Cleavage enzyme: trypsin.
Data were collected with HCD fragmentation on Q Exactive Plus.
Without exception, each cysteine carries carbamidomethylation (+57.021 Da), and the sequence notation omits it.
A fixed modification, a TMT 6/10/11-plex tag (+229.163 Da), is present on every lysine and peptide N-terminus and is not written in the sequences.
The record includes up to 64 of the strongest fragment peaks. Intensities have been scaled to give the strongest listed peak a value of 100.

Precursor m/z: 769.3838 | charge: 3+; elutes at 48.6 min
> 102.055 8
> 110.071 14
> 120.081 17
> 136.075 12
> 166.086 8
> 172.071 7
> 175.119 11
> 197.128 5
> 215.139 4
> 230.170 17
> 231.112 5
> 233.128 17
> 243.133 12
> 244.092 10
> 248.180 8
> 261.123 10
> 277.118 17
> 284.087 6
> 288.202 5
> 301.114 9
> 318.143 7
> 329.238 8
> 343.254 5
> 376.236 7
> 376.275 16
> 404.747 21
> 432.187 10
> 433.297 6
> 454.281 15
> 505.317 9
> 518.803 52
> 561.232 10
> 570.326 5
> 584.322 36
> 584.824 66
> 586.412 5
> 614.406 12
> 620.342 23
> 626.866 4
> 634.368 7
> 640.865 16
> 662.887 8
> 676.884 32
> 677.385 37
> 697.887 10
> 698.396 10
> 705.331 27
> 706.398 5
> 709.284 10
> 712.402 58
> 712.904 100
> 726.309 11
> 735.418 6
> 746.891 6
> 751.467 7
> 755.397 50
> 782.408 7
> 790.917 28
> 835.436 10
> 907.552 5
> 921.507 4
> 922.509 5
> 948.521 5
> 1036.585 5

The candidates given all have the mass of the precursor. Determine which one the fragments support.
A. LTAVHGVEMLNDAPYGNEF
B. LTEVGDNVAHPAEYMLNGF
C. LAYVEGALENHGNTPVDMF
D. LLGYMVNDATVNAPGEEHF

A: LTAVHGVEMLNDAPYGNEF.

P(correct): 0.99
Ions assigned: {"166.086": "y1 +F", "726.309": "y6", "343.254": "b1 +L", "614.406": "b4 +TAV", "751.467": "b5 +H", "376.236": "b5^2", "404.747": "b6^2 +G", "907.552": "b7 +V", "454.281": "b7^2", "518.803": "b8^2 +E", "584.322": "b9^2 +M", "640.865": "b10^2 +L", "697.887": "b11^2 +N", "755.397": "b12^2 +D", "790.917": "b13^2 +A", "277.118": "y2-H2O", "709.284": "y6-NH3", "746.891": "b12-NH3^2", "782.408": "b13-NH3^2", "586.412": "a4", "301.114": "internal NDA", "318.143": "internal PYG", "432.187": "internal PYGN", "561.232": "internal PYGNE", "102.055": "imm(E)", "110.071": "imm(H)", "120.081": "imm(F)", "136.075": "imm(Y)", "230.170": "cleaved tag"}